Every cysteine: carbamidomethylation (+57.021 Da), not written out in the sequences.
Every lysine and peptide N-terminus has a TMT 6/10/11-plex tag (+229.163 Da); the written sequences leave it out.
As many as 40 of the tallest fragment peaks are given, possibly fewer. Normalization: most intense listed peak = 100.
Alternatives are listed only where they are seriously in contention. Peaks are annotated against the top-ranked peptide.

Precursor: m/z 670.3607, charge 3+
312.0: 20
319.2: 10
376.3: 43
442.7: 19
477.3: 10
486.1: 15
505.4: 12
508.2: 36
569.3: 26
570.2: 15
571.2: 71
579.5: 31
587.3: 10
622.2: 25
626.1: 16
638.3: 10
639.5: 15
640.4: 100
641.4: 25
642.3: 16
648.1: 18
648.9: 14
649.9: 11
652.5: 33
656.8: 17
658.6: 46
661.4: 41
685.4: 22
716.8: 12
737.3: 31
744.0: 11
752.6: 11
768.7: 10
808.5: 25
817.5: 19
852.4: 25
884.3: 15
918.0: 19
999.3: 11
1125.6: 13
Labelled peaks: y2 +HR = 312.0; y4 +PV = 508.2; y5 +N = 622.2; y6 +D = 737.3; y7 +F = 884.3; y7 2+ = 442.7; y8 +D = 999.3; y10 2+ +GT = 579.5; b3 +LLL = 569.3; b4 +A = 640.4; b6 +PD = 852.4; b9 +GTD = 1125.6; b15 2+ = 918.0; y12 2+ or b11-H2O 2+ = 685.4; b4 iso1 = 641.4
Best match: LLLAPDGTDFDNPVHR [0.99]
Calculated mass: 2008.0581 Da | Error: +1.1 ppm | Bond coverage: 10 of 15 | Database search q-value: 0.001 | Protein match: Myosin phosphatase Rho-interacting protein (MPRIP, Q6WCQ1) | Taxon: Homo sapiens | Observed mass: 2008.060 Da | Order not shown by the fragments: L1-L3, P5-D6, G7-T8, P13-V14

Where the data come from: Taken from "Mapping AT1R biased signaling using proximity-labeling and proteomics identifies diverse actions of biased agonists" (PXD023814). The sample material stems from Homo sapiens. Conditions of this sample: material: cells (streptavidin-enriched proximity-labeled proteins); genotype: doxycycline-inducible AT1R-APEX overexpression; extract: biotin-streptavidin enrichment; method: TMT multiplexed labeling, Orbitrap. Peptides were produced with trypsin as the protease. The method of fragmentation was CID. Expect fragment mass errors of up to 0.5 m/z.